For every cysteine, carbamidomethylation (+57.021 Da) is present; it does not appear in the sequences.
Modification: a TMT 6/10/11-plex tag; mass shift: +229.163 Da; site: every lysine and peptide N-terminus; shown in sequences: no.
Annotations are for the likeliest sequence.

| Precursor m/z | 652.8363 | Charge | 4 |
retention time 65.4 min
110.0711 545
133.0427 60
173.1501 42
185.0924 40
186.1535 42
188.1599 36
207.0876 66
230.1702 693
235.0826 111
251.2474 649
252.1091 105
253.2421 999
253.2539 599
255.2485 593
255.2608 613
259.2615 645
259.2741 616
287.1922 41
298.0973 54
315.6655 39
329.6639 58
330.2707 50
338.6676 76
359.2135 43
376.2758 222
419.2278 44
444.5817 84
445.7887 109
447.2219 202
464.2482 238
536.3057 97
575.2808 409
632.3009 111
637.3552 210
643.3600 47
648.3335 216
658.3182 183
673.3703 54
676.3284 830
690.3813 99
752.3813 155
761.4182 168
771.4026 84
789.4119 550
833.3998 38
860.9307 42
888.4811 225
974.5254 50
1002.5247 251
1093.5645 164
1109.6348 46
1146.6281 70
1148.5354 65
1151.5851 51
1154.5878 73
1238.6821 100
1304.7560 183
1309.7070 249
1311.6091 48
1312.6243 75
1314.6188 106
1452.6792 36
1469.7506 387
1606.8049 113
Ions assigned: 376.2758 = y1 +K | 536.3057 = y2 +C | 637.3552 = y3 +T | 752.3813 = y4 +D | 1109.6348 = y5 +K | 1238.6821 = y6 +E | 1309.7070 = y7 +A | 1469.7506 = y8 +C | 1606.8049 = y9 +H | 860.9307 = y10 2+ +N | 287.1922 = b1 +G | 447.2219 = b2 +C | 575.2808 = b3 +Q | 676.3284 = b4 +T | 789.4119 = b5 +L | 888.4811 = b6 +V | 1002.5247 = b7 +N | 658.3182 = b4-H2O | 771.4026 = b5-H2O | 419.2278 = a2 | 761.4182 = a5 | 974.5254 = a7 | 648.3335 = precursor-H2O 4+ | 673.3703 = int AEKD | 110.0711 = immonium H | 133.0427 = immonium C(cam) | 230.1702 = intact tag
Assignment: GCQTLVNHCAEKDTCK
How sure: almost certain, 99%
Modified residues: only the fixed ones
Theoretical neutral mass: 2607.3176 Da
Precursor mass error: -0.6 ppm
Bonds covered: 15 of 15
Observed mass: 2607.316 Da

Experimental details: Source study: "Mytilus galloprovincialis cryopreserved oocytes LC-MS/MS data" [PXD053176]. The sample comes from Mytilus galloprovincialis. Sample details: material: oocytes; multiplexed conditions: seawater control, DMSO 1.5 M, ethylene glycol 1.5 M, each cryoprotectant with flash freezing or monitored slow freezing; fraction: 4. The protease used was trypsin. The peptides were measured on LTQ Orbitrap Elite.